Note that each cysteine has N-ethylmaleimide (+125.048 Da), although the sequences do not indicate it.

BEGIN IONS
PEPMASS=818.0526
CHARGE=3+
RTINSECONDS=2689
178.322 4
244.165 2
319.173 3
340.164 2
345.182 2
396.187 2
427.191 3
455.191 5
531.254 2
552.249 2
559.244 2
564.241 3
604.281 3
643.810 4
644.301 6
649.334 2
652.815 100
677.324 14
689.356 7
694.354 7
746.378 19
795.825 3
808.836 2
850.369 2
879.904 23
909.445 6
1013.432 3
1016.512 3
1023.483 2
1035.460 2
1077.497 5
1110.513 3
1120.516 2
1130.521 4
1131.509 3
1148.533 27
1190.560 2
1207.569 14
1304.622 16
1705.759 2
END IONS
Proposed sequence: GPSPQNIPN(+0.98)GGGAPPSNYGPSSVGSR, fairly high, 85%
Modifications: deamidation on N9
Theoretical neutral mass: 2451.1415 Da
Matched intensity: 88%
Bond coverage: 10 of 25
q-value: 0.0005
Organism: Rhodotorula toruloides
What each peak is: 652.815 y13++ | 1148.533 b13+ | 879.904 y19++ | 746.378 y8+ | 1304.622 y13+ | 677.324 b7-NH3+ | 1207.569 y12+ | 694.354 b7+ | 689.356 y7+ | 909.445 y9+ | 644.301 y13-NH3++ | 1077.497 b12+ | 455.191 PN(+0.98)GGGA internal | 643.810 y13-H2O++ | 1130.521 b13-H2O+ | 1110.513 y11+ | 1131.509 b13-NH3+ | 564.241 b6-NH3+ | 319.173 y3+ | 427.191 SPQN internal | 396.187 PPSN internal | 1023.483 y10+ | 345.182 y7++ | 340.164 PQN internal

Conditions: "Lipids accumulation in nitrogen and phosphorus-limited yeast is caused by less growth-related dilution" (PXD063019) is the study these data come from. Organisms in this study: Yarrowia lipolytica and Rhodotorula toruloides. Sample conditions: strain: IFO0880; material: cells; method: label-free data-dependent acquisition, Orbitrap Fusion Lumos. Digestion protease: trypsin. Ion dissociation was performed by HCD.